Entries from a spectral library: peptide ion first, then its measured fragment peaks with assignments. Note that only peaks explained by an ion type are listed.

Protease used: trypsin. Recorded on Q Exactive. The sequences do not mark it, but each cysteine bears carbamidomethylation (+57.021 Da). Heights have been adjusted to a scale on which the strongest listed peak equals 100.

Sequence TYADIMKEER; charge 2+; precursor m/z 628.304
1154.553 Th, 10 [y9]
991.489 Th, 65 [y8]
920.450 Th, 27 [y7]
805.423 Th, 31 [y6]
692.339 Th, 31 [y5]
561.300 Th, 14 [y4]
451.182 Th, 9 [b4]
304.162 Th, 17 [y2]
265.118 Th, 29 [b2]
237.123 Th, 100 [a2]
175.119 Th, 41 [y1]
136.076 Th, 84 [immonium Y]
Match probability: 99%

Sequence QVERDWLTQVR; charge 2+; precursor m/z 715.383
1429.755 Th, 100 [parent]
1185.611 Th, 3 [y9-NH3]
927.467 Th, 2 [b7]
917.483 Th, 4 [y7]
899.473 Th, 2 [y7-H2O]
802.457 Th, 8 [y6]
628.305 Th, 4 [b5]
616.376 Th, 2 [y5]
537.297 Th, 3 [y8++]
503.295 Th, 2 [y4]
485.283 Th, 2 [y4-H2O]
257.160 Th, 2 [y2-NH3]
200.139 Th, 3 [a2]
175.119 Th, 10 [y1]
158.092 Th, 2 [y1-NH3]
101.070 Th, 3 [a1]
Match probability: 99%

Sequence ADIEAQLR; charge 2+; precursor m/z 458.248
729.423 Th, 4 [y6]
616.341 Th, 31 [y5]
598.329 Th, 3 [y5-H2O]
487.299 Th, 29 [y4]
470.272 Th, 1 [y4-NH3]
416.261 Th, 5 [y3]
399.234 Th, 1 [y3-NH3]
329.146 Th, 1 [internal EAQ]
311.135 Th, 3 [internal EAQ-H2O]
300.155 Th, 2 [b3]
288.203 Th, 5 [y2]
187.071 Th, 8 [b2]
175.119 Th, 23 [y1]
159.077 Th, 8 [a2]
101.070 Th, 6 [immonium Q]
86.097 Th, 100 [immonium L/I]
84.045 Th, 5 [immonium E-H2O]
Match probability: 99%